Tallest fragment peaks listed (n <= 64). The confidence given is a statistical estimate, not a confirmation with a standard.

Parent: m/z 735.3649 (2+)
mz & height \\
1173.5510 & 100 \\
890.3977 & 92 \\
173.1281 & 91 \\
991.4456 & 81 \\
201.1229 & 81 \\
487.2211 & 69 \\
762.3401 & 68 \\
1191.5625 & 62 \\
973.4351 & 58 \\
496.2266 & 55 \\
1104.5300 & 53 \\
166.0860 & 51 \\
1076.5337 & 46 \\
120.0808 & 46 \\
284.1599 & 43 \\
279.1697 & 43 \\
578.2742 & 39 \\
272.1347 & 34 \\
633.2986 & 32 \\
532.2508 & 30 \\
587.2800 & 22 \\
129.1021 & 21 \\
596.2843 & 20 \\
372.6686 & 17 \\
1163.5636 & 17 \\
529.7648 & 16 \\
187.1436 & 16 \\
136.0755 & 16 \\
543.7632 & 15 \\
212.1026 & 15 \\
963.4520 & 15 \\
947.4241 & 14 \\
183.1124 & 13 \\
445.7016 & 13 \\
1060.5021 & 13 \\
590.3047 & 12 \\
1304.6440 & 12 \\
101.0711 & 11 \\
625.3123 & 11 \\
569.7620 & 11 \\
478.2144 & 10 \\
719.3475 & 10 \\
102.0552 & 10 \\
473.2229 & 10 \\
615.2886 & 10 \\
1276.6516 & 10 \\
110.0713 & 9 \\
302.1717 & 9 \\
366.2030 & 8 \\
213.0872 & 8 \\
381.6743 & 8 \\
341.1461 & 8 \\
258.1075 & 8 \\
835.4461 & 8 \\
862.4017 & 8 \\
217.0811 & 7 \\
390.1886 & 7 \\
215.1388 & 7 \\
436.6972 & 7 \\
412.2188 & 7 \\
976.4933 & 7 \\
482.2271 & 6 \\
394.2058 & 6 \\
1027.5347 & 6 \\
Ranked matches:
  RDPYTEQTISLF (confident)
Mods: none; Molecular formula: C66H100N16O22; Calculated monoisotopic mass: 1468.7198 Da; Mass error: -3.1 ppm; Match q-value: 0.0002; From protein: Plectin (PLEC, Q15149); Protein positions: 3909-3920; Taxon: Homo sapiens; Order not fixed by the main ion series: R1-D2, P3-Y4
Fragment annotation:
- 101.07: imm(Q)
- 102.06: imm(E)
- 120.08: imm(F)
- 136.08: imm(Y)
- 166.09: y1+
- 173.13: int IS-CO
- 183.11: int IS-H2O
- 187.14: int TI-CO
- 201.12: int IS
- 213.09: int DP
- 215.14: int TI
- 258.11: int EQ
- 272.13: b2+
- 279.17: y2+
- 284.16: int TIS-H2O
- 302.17: int TIS
- 366.20: y3+
- 372.67: b6-H2O++
- 381.67: b6++
- 436.70: b7-H2O++
- 445.70: b7++
- 487.22: b8-H2O++
- 496.23: b8++
- 532.25: b4+
- 543.76: b9-H2O++
- 587.28: b10-H2O++
- 596.28: b10++
- 615.29: b5-H2O+
- 633.30: b5+
- 762.34: b6+
- 862.40: a7+
- 890.40: b7+
- 963.45: a8+
- 973.44: b8-H2O+
- 991.45: b8+
- 1076.53: a9+
- 1104.53: b9+
- 1163.56: a10+
- 1173.55: b10-H2O+
- 1191.56: b10+
- 1276.65: a11+
- 1304.64: b11+

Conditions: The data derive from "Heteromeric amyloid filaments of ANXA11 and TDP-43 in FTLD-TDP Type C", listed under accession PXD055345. Sample from Homo sapiens. Conditions of this sample: material: prefrontal cortex, sarkosyl-insoluble filament extract; clinical group: FTLD-TDP type C; extract: sarkosyl-insoluble, chymotrypsin digest; fraction: 4. Digest: chymotrypsin. Fragmentation: HCD; instrument: Q Exactive Plus.